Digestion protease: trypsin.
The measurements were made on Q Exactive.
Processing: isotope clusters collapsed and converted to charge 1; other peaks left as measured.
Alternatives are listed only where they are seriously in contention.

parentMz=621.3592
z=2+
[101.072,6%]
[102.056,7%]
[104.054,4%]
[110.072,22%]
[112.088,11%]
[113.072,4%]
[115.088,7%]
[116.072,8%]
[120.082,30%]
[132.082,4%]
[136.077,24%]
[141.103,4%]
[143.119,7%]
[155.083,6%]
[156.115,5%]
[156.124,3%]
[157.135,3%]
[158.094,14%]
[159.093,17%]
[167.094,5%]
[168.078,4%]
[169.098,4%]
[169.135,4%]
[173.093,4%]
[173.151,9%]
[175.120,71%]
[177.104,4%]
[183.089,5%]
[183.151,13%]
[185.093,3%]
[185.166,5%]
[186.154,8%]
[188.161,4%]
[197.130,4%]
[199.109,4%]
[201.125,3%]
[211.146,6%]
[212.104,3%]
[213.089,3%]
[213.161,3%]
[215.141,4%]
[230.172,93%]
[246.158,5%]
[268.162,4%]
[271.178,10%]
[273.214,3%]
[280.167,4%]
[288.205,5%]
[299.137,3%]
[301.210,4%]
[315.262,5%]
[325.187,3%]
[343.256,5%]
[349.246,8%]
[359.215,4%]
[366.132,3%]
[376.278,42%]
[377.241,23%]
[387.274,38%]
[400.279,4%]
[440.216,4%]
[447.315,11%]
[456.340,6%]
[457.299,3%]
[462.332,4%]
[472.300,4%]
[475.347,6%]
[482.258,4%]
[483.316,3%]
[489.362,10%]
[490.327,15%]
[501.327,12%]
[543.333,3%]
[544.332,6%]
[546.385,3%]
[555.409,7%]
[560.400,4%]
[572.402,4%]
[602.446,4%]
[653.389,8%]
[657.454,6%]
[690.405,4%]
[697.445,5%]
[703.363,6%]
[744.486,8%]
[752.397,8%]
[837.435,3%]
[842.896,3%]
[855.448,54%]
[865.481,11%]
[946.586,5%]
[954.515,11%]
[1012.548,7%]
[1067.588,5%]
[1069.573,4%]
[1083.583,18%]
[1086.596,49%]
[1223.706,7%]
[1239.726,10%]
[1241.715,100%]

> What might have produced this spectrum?
[TMT6plex]-FIYSDVLR
Confidence: confident, 98%

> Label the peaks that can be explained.
* 112.088 = R-NH3 immonium
* 120.082 = F immonium
* 136.077 = Y immonium
* 158.094 = y1-NH3
* 175.120 = y1
* 230.172 = intact tag
* 271.178 = y2-NH3
* 288.205 = y2
* 349.246 = a1
* 366.132 = internal YSD
* 377.241 = b1
* 387.274 = y3
* 462.332 = a2
* 490.327 = b2
* 653.389 = b3
* 752.397 = y6
* 837.435 = b5-H2O
* 855.448 = b5
* 865.481 = y7
* 954.515 = b6
* 1067.588 = b7
* 1241.715 = precursor

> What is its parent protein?
NYN domain-containing protein (H16_A3546, Q0K5W6), residues 142 to 149.

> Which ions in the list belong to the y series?
y1, y2, y3, y6 and y7.